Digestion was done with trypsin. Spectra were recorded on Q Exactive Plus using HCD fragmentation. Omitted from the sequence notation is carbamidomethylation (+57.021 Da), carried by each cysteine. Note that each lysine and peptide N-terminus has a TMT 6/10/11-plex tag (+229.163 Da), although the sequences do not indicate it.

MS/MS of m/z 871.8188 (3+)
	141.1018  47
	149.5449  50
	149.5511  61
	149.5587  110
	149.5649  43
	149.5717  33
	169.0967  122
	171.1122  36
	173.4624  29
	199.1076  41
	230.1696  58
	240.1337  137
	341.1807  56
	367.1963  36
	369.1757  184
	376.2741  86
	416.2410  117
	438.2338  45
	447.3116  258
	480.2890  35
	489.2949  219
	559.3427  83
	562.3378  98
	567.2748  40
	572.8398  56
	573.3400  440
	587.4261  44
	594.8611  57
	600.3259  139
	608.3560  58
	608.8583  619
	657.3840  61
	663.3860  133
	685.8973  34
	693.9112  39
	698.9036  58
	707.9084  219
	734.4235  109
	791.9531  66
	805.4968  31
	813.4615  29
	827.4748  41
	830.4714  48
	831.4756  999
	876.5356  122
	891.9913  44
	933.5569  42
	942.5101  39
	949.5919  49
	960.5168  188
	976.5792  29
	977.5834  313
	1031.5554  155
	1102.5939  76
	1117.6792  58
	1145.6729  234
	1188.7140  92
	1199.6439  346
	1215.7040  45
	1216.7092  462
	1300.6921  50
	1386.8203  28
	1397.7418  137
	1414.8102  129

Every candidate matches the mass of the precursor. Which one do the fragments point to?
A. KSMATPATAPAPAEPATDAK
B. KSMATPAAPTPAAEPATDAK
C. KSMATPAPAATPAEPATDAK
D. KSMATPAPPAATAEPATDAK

KSMATPAAPTPAAEPATDAK, candidate B. The counts of b and y ions that match are 23 for A, 29 for B, 21 for C and 19 for D.

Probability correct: 99%
Annotated peaks:
- 376.27: y1
- 447.31: y2
- 562.34: y3
- 663.39: y4
- 734.42: y5
- 831.48: y6
- 416.24: y6++
- 960.52: y7
- 1031.56: y8
- 1102.59: y9
- 1199.64: y10
- 600.33: y10++
- 1300.69: y11
- 1397.74: y12
- 587.43: b1
- 805.50: b3
- 876.54: b4
- 977.58: b5
- 489.29: b5++
- 1145.67: b7
- 573.34: b7++
- 1216.71: b8
- 608.86: b8++
- 657.38: b9++
- 1414.81: b10
- 707.91: b10++
- 791.95: b12++
- 827.47: b13++
- 891.99: b14++
- 813.46: y6-H2O
- 942.51: y7-H2O
- 480.29: b5-H2O++
- 698.90: b10-H2O++
- 949.59: a5
- 1117.68: a7
- 1188.71: a8
- 1386.82: a10
- 141.10: internal PA-CO
- 169.10: internal PA
- 171.11: internal TP-CO
- 199.11: internal TP
- 240.13: internal PAA
- 341.18: internal ATPA
- 367.20: internal APTP
- 369.18: internal PAAE
- 438.23: internal PAAPT
- 567.27: internal PTPAAE
- 230.17: intact tag